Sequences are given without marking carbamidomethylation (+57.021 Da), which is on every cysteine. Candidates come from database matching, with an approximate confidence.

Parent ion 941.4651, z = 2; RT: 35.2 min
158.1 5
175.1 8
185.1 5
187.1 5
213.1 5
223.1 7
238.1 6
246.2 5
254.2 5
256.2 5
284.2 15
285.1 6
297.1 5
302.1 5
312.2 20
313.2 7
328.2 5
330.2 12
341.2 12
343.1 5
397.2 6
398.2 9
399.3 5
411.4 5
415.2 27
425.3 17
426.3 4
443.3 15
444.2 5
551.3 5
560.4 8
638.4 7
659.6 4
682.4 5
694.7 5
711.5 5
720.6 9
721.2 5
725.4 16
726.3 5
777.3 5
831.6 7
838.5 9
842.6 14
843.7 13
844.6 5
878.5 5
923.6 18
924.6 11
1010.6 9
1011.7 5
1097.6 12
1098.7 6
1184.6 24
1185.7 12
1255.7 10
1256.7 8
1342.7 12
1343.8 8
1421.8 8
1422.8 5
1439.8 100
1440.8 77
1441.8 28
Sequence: SGAGGLPSASSATLSSSSTTR
Estimated confidence: confident, 99%
Lower-ranked matches: none in contention
PTMs: none
Formula: C74H128N24O33
Precursor error: +4.3 ppm
Cleavages seen: 12 of 20
Residues the ladder does not order: S1-G5, A12-T13, S17-T20
Interpreted peaks:
158.1 5 y1-NH3
175.1 8 y1
185.1 5 none
187.1 5 none
213.1 5 none
223.1 7 none
238.1 6 none
246.2 5 none
254.2 5 none
256.2 5 b4-NH3
284.2 15 none
285.1 6 none
297.1 5 none
302.1 5 none
312.2 20 b5-H2O
313.2 7 none
328.2 5 none
330.2 12 b5
341.2 12 none
343.1 5 none
397.2 6 none
398.2 9 none
399.3 5 none
411.4 5 none
415.2 27 a6
425.3 17 b6-H2O
426.3 4 none
443.3 15 b6
444.2 5 b6 iso1
551.3 5 y5
560.4 8 none
638.4 7 y6
659.6 4 none
682.4 5 none
694.7 5 none
711.5 5 none
720.6 9 y15(2+)
721.2 5 none
725.4 16 y7
726.3 5 y7 iso1
777.3 5 none
831.6 7 none
838.5 9 y8
842.6 14 none
843.7 13 none
844.6 5 none
878.5 5 none
923.6 18 none
924.6 11 none
1010.6 9 y10
1011.7 5 y10 iso1
1097.6 12 y11
1098.7 6 y11 iso1
1184.6 24 y12
1185.7 12 y12 iso1
1255.7 10 y13
1256.7 8 y13 iso1
1342.7 12 y14
1343.8 8 y14 iso1
1421.8 8 y15-H2O
1422.8 5 none
1439.8 100 y15
1440.8 77 y15 iso1
1441.8 28 none

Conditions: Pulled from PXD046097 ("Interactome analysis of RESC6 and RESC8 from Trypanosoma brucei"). Species sampled: Trypanosoma brucei. The sample: strain: procyclic form 29-13; material: mitochondrial extract; extract: streptavidin pulldown of biotinylated proteins; genotype: RESC6-TurboID, RESC14 RNAi. Proteolysis: trypsin. MS instrument: Orbitrap Fusion Lumos | fragmentation: HCD. Fragment m/z values are accurate only to about 0.5.